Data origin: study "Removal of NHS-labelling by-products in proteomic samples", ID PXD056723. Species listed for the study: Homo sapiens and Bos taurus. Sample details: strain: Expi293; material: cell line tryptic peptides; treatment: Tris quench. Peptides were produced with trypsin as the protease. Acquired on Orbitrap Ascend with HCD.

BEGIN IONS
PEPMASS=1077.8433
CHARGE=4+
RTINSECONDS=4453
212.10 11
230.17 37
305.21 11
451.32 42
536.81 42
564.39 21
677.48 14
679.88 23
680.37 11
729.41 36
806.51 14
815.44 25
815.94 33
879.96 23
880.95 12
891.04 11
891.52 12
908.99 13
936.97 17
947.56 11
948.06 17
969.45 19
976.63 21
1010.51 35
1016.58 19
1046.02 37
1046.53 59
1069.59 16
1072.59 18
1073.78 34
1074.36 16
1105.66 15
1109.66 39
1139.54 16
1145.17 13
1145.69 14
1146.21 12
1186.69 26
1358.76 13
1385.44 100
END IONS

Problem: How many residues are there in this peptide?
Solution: Length: 29 residues.

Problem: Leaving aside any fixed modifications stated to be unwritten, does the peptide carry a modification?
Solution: Yes. Reportable: a TMTpro tag on the N-terminus, a TMTpro tag on K3, a TMTpro tag on K22 and a TMTpro tag on K29.

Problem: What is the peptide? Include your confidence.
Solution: [TMTpro]-YGK[TMTpro]DATNVGDEGGFAPNILENK[TMTpro]EGLELLK[TMTpro]
Confidence: 99%

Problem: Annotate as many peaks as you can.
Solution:
212.10: int PN
305.21: tag ion
451.32: y1
536.81: b4 2+
564.39: y2
677.48: y3
679.88: b7 2+
729.41: b8 2+
806.51: y4
815.44: b10 2+
815.94: b10 2+ isotope
879.96: b11 2+
891.04: y10 2+
936.97: b13 2+
947.56: y11 2+
948.06: y11 2+ isotope
976.63: y6
1010.51: b14 2+
1046.02: b15 2+
1046.53: b15 2+ isotope
1105.66: y7
1109.66: y14 2+
1145.17: y15 2+
1358.76: b7

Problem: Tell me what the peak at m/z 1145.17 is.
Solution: The ion y15 2+ accounts for m/z 1145.17: the last 15 residues (APNILENKEGLELLK), charge 2+.

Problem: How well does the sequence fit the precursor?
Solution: Against the calculated m/z of 1077.8522, the error is -8.2 ppm.

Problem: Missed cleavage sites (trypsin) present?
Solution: 2: after K3 and K22.

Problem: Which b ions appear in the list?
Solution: b4, b7, b8, b10, b11, b13, b14 and b15.